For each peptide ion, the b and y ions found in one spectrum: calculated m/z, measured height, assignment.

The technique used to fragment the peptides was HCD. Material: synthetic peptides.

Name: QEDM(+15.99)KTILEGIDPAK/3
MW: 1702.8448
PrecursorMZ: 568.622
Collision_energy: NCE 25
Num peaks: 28
147.113 11 y1
218.150 1 y2
258.108 6 b2
315.203 99 y3
365.193 4 y7++
375.160 2 b6++
421.735 13 y8++
430.230 15 y4
431.702 8 b7++
488.244 6 b8++
543.314 10 y5
552.766 7 b9++
581.276 4 b10++
592.848 4 y11++
600.335 92 y6
637.818 2 b11++
648.266 2 b5
666.366 9 y12++
695.332 16 b12++
723.879 25 y13++
729.378 100 y7
749.313 2 b6
779.377 2 b14++
788.400 10 y14++
842.462 56 y8
862.398 8 b7
955.546 8 y9
975.482 2 b8

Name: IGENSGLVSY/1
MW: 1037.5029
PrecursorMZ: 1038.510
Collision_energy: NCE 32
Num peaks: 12
171.113 17 b2
182.081 5 y1
269.113 18 y2
300.155 25 b3
368.182 6 y3
414.198 39 b4
501.230 36 b5
558.252 100 b6
625.319 20 y6
671.336 57 b7
770.404 30 b8
857.436 8 b9

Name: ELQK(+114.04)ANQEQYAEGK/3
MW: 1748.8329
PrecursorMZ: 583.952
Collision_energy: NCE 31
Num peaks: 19
147.113 14 y1
204.134 78 y2
243.134 17 b2
333.177 42 y3
348.172 5 y6++
371.193 17 b3
404.214 76 y4
476.722 6 y8++
533.744 6 y9++
567.277 100 y5
690.331 44 y11++
695.336 82 y6
709.339 6 b11++
754.360 18 y12++
798.410 8 b6
824.378 70 y7
952.437 20 y8
1066.480 18 y9
1137.517 17 y10

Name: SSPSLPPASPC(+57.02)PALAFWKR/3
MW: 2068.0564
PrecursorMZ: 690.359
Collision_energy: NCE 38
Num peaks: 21
175.071 6 b2
175.119 61 y1
272.124 3 b3
303.214 5 y2
359.156 6 b4
489.293 11 y3
494.790 11 y8++
623.332 19 y10++
636.362 17 y4
666.848 12 y11++
707.399 27 y5
750.893 13 y13++
799.419 100 y14++
820.483 24 y6
891.520 11 y7
988.573 92 y8
1148.603 11 y9
1245.656 56 y10
1332.688 15 y11
1403.725 14 y12
1500.778 13 y13

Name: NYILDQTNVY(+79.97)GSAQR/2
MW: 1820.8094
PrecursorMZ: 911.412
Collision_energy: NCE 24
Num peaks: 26
175.119 6 y1
278.114 57 b2
303.178 7 y2
374.215 8 y3
391.198 100 b3
461.247 4 y4
504.282 19 b4
518.268 28 y5
602.261 4 y10++
619.309 9 b5
716.317 14 y12++
747.367 10 b6
761.298 48 y6
772.859 39 y13++
848.415 12 b7
854.391 6 y14++
860.366 21 y7
962.458 3 b8
974.409 47 y8
1061.526 13 b9
1075.457 58 y9
1203.515 11 y10
1304.556 8 b10
1318.542 79 y11
1431.626 69 y12
1544.710 9 y13

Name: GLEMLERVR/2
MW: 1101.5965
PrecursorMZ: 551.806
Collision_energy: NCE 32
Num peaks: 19
171.113 81 b2
175.119 81 y1
274.187 19 y2
280.169 4 y4++
300.155 62 b3
336.711 9 y5++
402.231 100 y6++
430.288 36 y3
431.196 17 b4
466.753 36 y7++
523.295 12 y8++
544.280 13 b5
559.331 18 y4
672.415 17 y5
673.323 4 b6
803.456 17 y6
829.424 33 b7
928.492 27 b8
932.498 13 y7

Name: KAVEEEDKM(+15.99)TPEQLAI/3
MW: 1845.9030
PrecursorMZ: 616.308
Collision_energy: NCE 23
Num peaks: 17
132.102 37 y1
203.139 34 y2
299.208 4 b3
316.223 4 y3
428.250 3 b4
444.282 1 y4
557.293 4 b5
589.274 13 b10++
637.800 1 b11++
670.377 4 y6
686.336 3 b6
702.322 18 b12++
766.351 100 b13++
801.362 4 b7
822.893 81 b14++
858.411 65 b15++
929.457 1 b8